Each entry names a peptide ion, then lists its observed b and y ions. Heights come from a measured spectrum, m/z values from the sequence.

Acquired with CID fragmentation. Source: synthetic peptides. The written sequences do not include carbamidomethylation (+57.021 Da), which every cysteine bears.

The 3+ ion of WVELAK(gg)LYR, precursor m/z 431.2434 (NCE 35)
169.595, int 110 (y2++) | 175.119, int 130 (y1) | 226.137, int 30 (y3++) | 286.155, int 210 (b2) | 338.182, int 749 (y2) | 347.206, int 509 (y4++) | 382.724, int 320 (y5++) | 415.198, int 80 (b3)
421.232, int 100 (b6++) | 439.266, int 160 (y6++) | 451.266, int 999 (y3) | 477.774, int 30 (b7++) | 503.788, int 400 (y7++) | 528.282, int 110 (b4) | 553.322, int 579 (y8++) | 559.306, int 20 (b8++)
599.319, int 260 (b5) | 693.404, int 100 (y4) | 764.441, int 30 (y5) | 841.457, int 10 (b6) | 877.525, int 10 (y6)

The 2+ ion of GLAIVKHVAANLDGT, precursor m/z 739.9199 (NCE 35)
242.150, int 60 (b3) | 355.234, int 50 (b4) | 405.198, int 20 (y4) | 409.766, int 20 (b8++) | 454.302, int 60 (b5) | 480.803, int 20 (b10++) | 519.241, int 40 (y5) | 537.825, int 70 (b11++)
562.807, int 20 (y11++) | 590.278, int 50 (y6) | 594.367, int 210 (b12++) | 619.349, int 50 (y12++) | 651.880, int 999 (b13++) | 654.867, int 50 (y13++) | 661.315, int 80 (y7) | 680.391, int 180 (b14++)
719.456, int 20 (b7) | 760.384, int 30 (y8) | 818.525, int 250 (b8) | 889.562, int 250 (b9) | 897.442, int 90 (y9) | 960.599, int 240 (b10) | 1025.537, int 130 (y10) | 1074.642, int 100 (b11)
1124.606, int 120 (y11) | 1187.726, int 20 (b12) | 1237.690, int 10 (y12)

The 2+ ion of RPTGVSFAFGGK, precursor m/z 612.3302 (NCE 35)
204.134, int 160 (y2) | 254.161, int 70 (b2) | 261.156, int 509 (y3) | 355.209, int 30 (b3) | 357.184, int 10 (y7++) | 373.203, int 50 (b7++) | 408.224, int 709 (y4) | 412.230, int 30 (b4)
479.261, int 240 (y5) | 482.256, int 50 (b9++) | 485.753, int 10 (y10++) | 510.767, int 50 (b10++) | 511.299, int 170 (b5) | 534.280, int 70 (y11++) | 539.277, int 50 (b11++) | 598.331, int 130 (b6)
626.330, int 100 (y6) | 713.362, int 180 (y7) | 745.399, int 300 (b7) | 812.430, int 20 (y8) | 816.436, int 999 (b8) | 869.452, int 70 (y9) | 963.505, int 929 (b9) | 970.499, int 80 (y10)
1020.526, int 559 (b10) | 1067.552, int 420 (y11) | 1077.548, int 579 (b11)

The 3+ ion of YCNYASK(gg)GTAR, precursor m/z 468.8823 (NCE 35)
175.119, int 40 (y1) | 246.156, int 50 (y2) | 324.101, int 480 (b2) | 347.204, int 120 (y3) | 367.201, int 500 (y6++) | 402.720, int 180 (y7++) | 404.225, int 999 (y4) | 438.144, int 100 (b3)
484.251, int 100 (y8++) | 501.211, int 60 (b7++) | 529.722, int 20 (b8++) | 541.273, int 509 (y9++) | 580.245, int 30 (b9++) | 601.208, int 220 (b4) | 615.764, int 20 (b10++) | 621.288, int 300 (y10++)
646.363, int 190 (y5) | 672.245, int 180 (b5) | 733.395, int 120 (y6) | 759.277, int 60 (b6) | 804.432, int 50 (y7)

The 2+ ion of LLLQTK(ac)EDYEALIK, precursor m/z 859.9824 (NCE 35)
260.197, int 40 (y2) | 340.259, int 50 (b3) | 373.281, int 70 (y3) | 444.318, int 120 (y4) | 468.318, int 80 (b4) | 569.366, int 70 (b5) | 573.361, int 120 (y5) | 575.803, int 20 (y9++)
626.327, int 90 (y10++) | 638.327, int 50 (b10++) | 673.846, int 110 (b11++) | 690.356, int 270 (y11++) | 730.388, int 70 (b12++) | 736.424, int 140 (y6) | 739.471, int 140 (b6) | 746.898, int 789 (y12++)
786.930, int 30 (b13++) | 803.440, int 70 (y13++) | 851.451, int 999 (y7) | 868.514, int 20 (b7) | 980.494, int 699 (y8) | 983.541, int 80 (b8) | 1146.604, int 40 (b9) | 1150.599, int 500 (y9)
1251.647, int 899 (y10) | 1275.647, int 80 (b10) | 1346.684, int 160 (b11) | 1379.705, int 220 (y11) | 1459.768, int 120 (b12) | 1492.789, int 90 (y12) | 1572.852, int 90 (b13)

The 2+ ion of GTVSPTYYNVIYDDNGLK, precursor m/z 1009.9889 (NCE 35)
317.218, int 20 (y3) | 345.177, int 50 (b4) | 431.261, int 60 (y4) | 543.277, int 20 (b6) | 546.288, int 70 (y5) | 661.315, int 190 (y6) | 706.341, int 70 (b7) | 738.854, int 40 (y12++)
824.378, int 539 (y7) | 837.904, int 999 (y14++) | 869.404, int 50 (b8) | 881.420, int 639 (y15++) | 930.954, int 70 (y16++) | 937.463, int 529 (y8) | 983.447, int 50 (b9) | 1036.531, int 130 (y9)
1082.515, int 100 (b10) | 1150.574, int 320 (y10) | 1195.599, int 100 (b11) | 1313.637, int 390 (y11) | 1358.663, int 40 (b12) | 1473.690, int 30 (b13) | 1476.701, int 100 (y12) | 1577.748, int 30 (y13)
1588.717, int 30 (b14) | 1674.801, int 230 (y14) | 1761.833, int 30 (y15)